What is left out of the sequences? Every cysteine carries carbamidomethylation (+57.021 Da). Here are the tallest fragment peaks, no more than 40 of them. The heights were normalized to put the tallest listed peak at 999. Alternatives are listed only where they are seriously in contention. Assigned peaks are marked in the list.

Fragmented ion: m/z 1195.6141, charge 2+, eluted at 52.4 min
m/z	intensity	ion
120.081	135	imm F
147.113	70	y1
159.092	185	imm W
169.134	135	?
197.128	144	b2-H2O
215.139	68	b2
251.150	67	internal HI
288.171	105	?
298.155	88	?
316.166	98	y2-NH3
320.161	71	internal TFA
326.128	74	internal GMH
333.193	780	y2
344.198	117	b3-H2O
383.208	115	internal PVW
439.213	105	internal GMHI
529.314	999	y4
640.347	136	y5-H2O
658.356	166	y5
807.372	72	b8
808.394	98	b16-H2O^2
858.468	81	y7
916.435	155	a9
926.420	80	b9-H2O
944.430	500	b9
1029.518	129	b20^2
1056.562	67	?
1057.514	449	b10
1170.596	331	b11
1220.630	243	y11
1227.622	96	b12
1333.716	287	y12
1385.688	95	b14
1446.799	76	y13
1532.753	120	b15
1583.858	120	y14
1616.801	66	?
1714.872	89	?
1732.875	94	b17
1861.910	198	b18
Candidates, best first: {"ITFAADGMHIIGSAFTVEPVWK": "near certain"}
Modified residues: none; Theoretical neutral mass: 2389.2140 Da; Share of listed intensity explained: 92%; Bonds covered: 12 of 21; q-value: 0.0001; Measured neutral mass: 2389.214 Da

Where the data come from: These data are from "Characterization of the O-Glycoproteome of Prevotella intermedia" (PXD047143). The sample was taken from Prevotella intermedia ATCC 25611 = DSM 20706. The sample: strain: ATCC 25611. Proteins were subjected to digestion with trypsin. MS used: Orbitrap Fusion Lumos.